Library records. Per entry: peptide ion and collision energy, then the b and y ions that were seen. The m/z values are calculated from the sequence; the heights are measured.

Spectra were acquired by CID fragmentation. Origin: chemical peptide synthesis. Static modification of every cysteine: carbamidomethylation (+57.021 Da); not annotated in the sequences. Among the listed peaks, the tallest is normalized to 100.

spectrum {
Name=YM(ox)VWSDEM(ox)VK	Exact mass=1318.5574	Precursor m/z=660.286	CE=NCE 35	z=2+
# m/z|height %|Annotation
246.181|0.8|y2
311.106|34.6|b2
319.147|0.2|y5^2
362.663|0.2|y6^2
393.217|3.6|y3
410.174|27.9|b3
455.702|0.7|y7^2
505.237|1.9|y8^2
522.259|7.8|y4
578.754|7.8|y9^2
596.254|19.0|b4
637.286|15.2|y5
683.286|2.3|b5
724.318|39.7|y6
798.313|5.6|b6
910.398|77.9|y7
927.355|2.6|b7
1009.466|100.0|y8
1074.391|2.2|b8
1156.501|1.3|y9
1173.459|5.9|b9
}

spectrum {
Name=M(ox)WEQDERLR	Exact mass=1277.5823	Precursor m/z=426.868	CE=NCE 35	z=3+
# m/z|height %|Annotation
175.119|1.8|y1
222.656|3.1|y3^2
287.177|100.0|y4^2
334.122|5.0|b2
344.690|3.5|y5^2
408.720|23.4|y6^2
444.304|0.2|y3
463.165|2.8|b3
473.241|61.9|y7^2
496.201|0.4|b7^2
552.743|0.2|b8^2
566.281|21.0|y8^2
573.347|0.4|y4
591.223|0.8|b4
688.374|1.0|y5
706.250|18.9|b5
835.293|0.1|b6
}

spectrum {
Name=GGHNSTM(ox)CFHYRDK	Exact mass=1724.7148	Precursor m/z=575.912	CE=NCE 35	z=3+
# m/z|height %|Annotation
183.580|0.1|b4^2
227.096|0.6|b5^2
252.109|15.4|b3
262.140|1.9|y2
351.137|1.4|b7^2
359.685|3.4|y5^2
366.152|11.7|b4
418.241|4.0|y3
431.153|1.1|b8^2
433.219|2.2|y6^2
453.184|7.3|b5
504.687|5.4|b9^2
513.235|6.0|y7^2
554.232|100.0|b6
573.216|0.2|b10^2
581.304|5.7|y4
586.752|2.7|y8^2
637.276|12.7|y9^2
654.748|3.6|b11^2
701.267|8.3|b7
718.363|9.7|y5
732.798|3.7|b12^2
737.814|80.3|y11^2
790.312|34.3|b13^2
806.343|2.3|y12^2
861.298|2.0|b8
865.432|2.7|y6
1008.366|1.6|b9
1025.462|1.3|y7
1145.425|0.5|b10
1308.488|0.1|b11
}

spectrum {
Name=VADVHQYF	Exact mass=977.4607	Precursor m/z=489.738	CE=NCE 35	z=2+
# m/z|height %|Annotation
166.086|24.5|y1
171.113|23.0|b2
286.140|9.7|b3
329.150|15.5|y2
347.171|0.5|y5^2
385.208|4.9|b4
404.685|2.8|y6^2
407.198|71.2|b7^2
440.203|7.7|y7^2
457.208|8.6|y3
522.267|6.9|b5
594.267|14.3|y4
650.326|18.5|b6
693.336|12.1|y5
808.362|100.0|y6
813.389|61.9|b7
879.400|20.7|y7
}

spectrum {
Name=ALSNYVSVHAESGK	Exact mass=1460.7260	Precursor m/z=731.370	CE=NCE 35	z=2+
# m/z|height %|Annotation
272.160|1.6|b3
291.166|11.0|y3
386.203|7.7|b4
407.706|1.2|y8^2
420.209|5.9|y4
457.241|0.4|y9^2
486.251|3.5|b9^2
491.246|20.6|y5
538.772|6.5|y10^2
549.267|23.7|b5
586.291|5.2|b11^2
595.794|11.6|y11^2
628.305|50.7|y6
639.310|100.0|y12^2
648.335|11.4|b6
658.318|3.0|b13^2
695.852|11.2|y13^2
735.367|0.3|b7
814.405|98.2|y8
834.436|6.7|b8
913.474|86.3|y9
971.495|16.9|b9
1042.532|14.2|b10
1076.537|29.5|y10
1171.574|22.5|b11
1190.580|10.5|y11
1258.606|8.0|b12
1277.612|15.6|y12
1315.628|3.3|b13
}

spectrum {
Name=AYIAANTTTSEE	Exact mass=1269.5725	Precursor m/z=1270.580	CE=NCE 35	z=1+
# m/z|height %|Annotation
364.135|0.6|y3
419.229|2.7|b4
465.183|2.2|y4
490.266|7.4|b5
566.230|8.3|y5
604.309|12.9|b6
667.278|14.4|y6
705.357|33.6|b7
781.321|42.6|y7
806.404|22.8|b8
852.358|38.6|y8
907.452|46.7|b9
923.395|43.4|y9
994.484|37.6|b10
1036.479|25.6|y10
1123.527|100.0|b11
1199.543|4.4|y11
}

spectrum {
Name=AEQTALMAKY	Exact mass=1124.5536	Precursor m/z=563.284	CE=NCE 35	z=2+
# m/z|height %|Annotation
182.081|31.3|y1
201.087|12.0|b2
310.176|51.7|y2
313.173|0.3|y5^2
329.146|7.9|b3
381.213|28.9|y3
399.215|0.3|y7^2
430.193|10.1|b4
463.244|28.3|y8^2
472.747|19.9|b9^2
501.230|28.7|b5
512.254|38.5|y4
527.766|3.3|y9^2
614.314|76.9|b6
625.338|41.4|y5
696.375|17.6|y6
745.355|31.8|b7
797.423|26.0|y7
816.392|97.9|b8
925.481|29.8|y8
944.487|100.0|b9
1054.524|0.1|y9
}